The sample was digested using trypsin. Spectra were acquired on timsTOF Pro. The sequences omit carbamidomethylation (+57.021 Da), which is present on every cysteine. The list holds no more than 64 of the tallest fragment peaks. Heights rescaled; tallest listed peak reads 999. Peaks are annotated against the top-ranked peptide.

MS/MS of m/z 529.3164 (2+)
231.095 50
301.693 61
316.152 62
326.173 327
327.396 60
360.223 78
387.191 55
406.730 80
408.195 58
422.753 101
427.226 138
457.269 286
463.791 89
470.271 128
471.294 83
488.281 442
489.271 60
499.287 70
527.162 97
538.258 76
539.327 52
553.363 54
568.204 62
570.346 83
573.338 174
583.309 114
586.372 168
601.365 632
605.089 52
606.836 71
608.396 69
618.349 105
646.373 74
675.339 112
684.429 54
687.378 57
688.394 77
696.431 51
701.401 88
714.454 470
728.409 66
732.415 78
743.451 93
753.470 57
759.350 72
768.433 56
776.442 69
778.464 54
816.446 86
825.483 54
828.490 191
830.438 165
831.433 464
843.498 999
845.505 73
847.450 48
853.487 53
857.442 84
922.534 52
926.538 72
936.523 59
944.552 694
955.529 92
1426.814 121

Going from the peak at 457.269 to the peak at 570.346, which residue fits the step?
Gap 113.077: leucine or isoleucine (L/I), residue mass 113.084.

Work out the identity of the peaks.
843.498 [y9]; 944.552 [y10]; 601.365 [y7]; 714.454 [y8]; 488.281 [y6]; 326.173 [b3-18]; 457.269 [b4]; 570.346 [b5]; 360.223 [y4]; 926.538 [y10-18]; 825.483 [y9-18]

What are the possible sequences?
LTEIIGAVGGK, 0.99

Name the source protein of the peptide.
Argininosuccinate lyase (L917_00033, W2M4L4), residues 119 to 129 (not unique: other genes encoding it, 3).

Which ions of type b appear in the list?
b4 and b5.

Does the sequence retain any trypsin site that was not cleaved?
No.

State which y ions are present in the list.
y4, y6, y7, y8, y9 and y10.